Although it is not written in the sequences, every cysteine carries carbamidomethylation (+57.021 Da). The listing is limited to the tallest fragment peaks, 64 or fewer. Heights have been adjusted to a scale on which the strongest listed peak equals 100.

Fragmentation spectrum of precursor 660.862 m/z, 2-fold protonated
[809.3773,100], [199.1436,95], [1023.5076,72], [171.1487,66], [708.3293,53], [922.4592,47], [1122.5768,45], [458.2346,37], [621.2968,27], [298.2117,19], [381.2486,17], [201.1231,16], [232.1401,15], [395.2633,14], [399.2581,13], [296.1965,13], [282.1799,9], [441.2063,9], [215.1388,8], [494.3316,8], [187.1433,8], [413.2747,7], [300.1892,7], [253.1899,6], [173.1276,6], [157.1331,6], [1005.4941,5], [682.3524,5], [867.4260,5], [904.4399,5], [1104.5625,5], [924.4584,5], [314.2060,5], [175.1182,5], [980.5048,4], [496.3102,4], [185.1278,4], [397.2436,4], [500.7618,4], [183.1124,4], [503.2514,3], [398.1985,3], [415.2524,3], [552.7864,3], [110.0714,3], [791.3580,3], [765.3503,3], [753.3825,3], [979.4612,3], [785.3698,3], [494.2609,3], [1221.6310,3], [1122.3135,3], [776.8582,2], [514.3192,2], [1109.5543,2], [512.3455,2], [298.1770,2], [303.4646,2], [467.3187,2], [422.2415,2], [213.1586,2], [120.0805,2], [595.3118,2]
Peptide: VVVTLTSYPEGR (confidence 99%)
Molecular formula: C59H97N15O19; Calculated monoisotopic mass: 1319.7085 Da; Share of listed intensity explained: 86%; Precursor neutral mass: 1319.709 Da
Labelled peaks: 171.15 a(2); 173.13 internal VT-CO; 175.12 y(1); 183.11 internal VT-H2O; 187.14 internal TL-CO; 199.14 b(2); 201.12 internal VT; 215.14 internal TL; 232.14 y(2); 282.18 internal VVT-H2O; 296.20 internal VTL-H2O; 298.21 b(3); 300.19 internal VVT; 314.21 internal VTL; 381.25 b(4)-H2O; 399.26 b(4); 413.27 internal VVTL; 415.25 internal VTLT; 441.21 y(4)-NH3; 458.23 y(4); 494.33 b(5)-H2O; 503.25 y(9)-H2O 2+; 512.35 b(5); 552.79 y(10)-H2O 2+; 621.30 y(5); 708.33 y(6); 809.38 y(7); 922.46 y(8); 1005.49 y(9)-H2O; 1023.51 y(9); 1104.56 y(10)-H2O; 1122.58 y(10)
Another precursor seems to contribute: ALILHADHELNASTFTAR (3+, m/z 660.68): 185.13 b(2); 682.35 y(6); 753.38 y(7); 867.43 y(8); 1109.55 y(10)

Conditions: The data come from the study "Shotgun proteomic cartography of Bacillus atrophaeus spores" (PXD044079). The material is from Bacillus atrophaeus ATCC 9372. Sample conditions: strain: ATCC 9372; material: spores; extract: SDS-PAGE single band, trypsin digest. The peptides come from proteins digested with trypsin. The mass spectrometer used for acquisition was Q Exactive HF.